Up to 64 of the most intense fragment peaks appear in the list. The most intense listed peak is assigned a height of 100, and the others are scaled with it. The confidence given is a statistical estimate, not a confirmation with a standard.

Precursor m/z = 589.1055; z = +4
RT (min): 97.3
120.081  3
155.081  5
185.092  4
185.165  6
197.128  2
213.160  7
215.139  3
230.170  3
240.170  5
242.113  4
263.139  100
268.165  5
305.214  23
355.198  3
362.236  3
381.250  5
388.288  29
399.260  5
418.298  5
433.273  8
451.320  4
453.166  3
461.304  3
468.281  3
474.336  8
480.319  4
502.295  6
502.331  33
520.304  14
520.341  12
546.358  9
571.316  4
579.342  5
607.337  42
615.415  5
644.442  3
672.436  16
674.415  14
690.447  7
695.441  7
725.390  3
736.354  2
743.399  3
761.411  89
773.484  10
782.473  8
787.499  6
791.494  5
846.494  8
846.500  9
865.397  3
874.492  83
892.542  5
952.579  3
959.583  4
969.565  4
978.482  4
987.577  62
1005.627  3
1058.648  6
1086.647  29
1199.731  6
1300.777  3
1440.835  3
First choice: [TMTpro]-GASSPGILVLTTGLSK[TMTpro]PF
Estimated confidence: near certain
Modifications: a TMTpro tag on the N-terminus and a TMTpro tag on K16
Formula: C96[13C]14H183N21[15N]4O30
Bonds covered: 14 of 17
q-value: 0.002
Protein: Rho guanine nucleotide exchange factor 7 (Arhgef7, O55043)
Residues: 212-229
Specificity: one end was not made by the enzyme
Order not fixed by the main ion series: P5-G6, G13-L14, P17-F18
Explained peaks:
120.081  3 F immonium
155.081  5 int(PG)
185.092  4 int(SP)
185.165  6 int(LV-28)
197.128  2 int(LT-18)
213.160  7 int(LV)
215.139  3 int(LT)
230.170  3 unknown
240.170  5 unknown
242.113  4 int(SPG)
263.139  100 y2
268.165  5 int(PGI)
305.214  23 tag ion
355.198  3 int(SPGI)
362.236  3 b1
381.250  5 int(PGIL)
388.288  29 unknown
399.260  5 unknown
418.298  5 unknown
433.273  8 b2
451.320  4 unknown
453.166  3 unknown
461.304  3 unknown
468.281  3 y6-17^2
474.336  8 unknown
480.319  4 int(PGILV)
502.295  6 b3-18
502.331  33 int(SK[TMTpro]-18)
520.304  14 b3
520.341  12 int(SK[TMTpro])
546.358  9 unknown
571.316  4 unknown
579.342  5 a4
607.337  42 b4
615.415  5 unknown
644.442  3 unknown
672.436  16 unknown
674.415  14 unknown
690.447  7 int(GLSK[TMTpro])
695.441  7 y3
725.390  3 unknown
736.354  2 unknown
743.399  3 b6-18
761.411  89 b6
773.484  10 unknown
782.473  8 y4
787.499  6 unknown
791.494  5 unknown
846.494  8 unknown
846.500  9 a7
865.397  3 unknown
874.492  83 b7
892.542  5 unknown
952.579  3 y6
959.583  4 a8
969.565  4 b8-18
978.482  4 unknown
987.577  62 b8
1005.627  3 unknown
1058.648  6 a9
1086.647  29 b9
1199.731  6 b10
1300.777  3 b11
1440.835  3 b13-18

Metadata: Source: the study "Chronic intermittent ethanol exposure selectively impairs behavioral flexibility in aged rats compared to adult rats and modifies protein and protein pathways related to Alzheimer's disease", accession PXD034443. Sample organism: Rattus norvegicus. Sample conditions: material: hippocampus; time: aged (70 weeks old at start); tmt mix: ethanol gavage and water gavage rats; fraction: 23. The sample was digested using trypsin. Spectrometer: Q Exactive HF.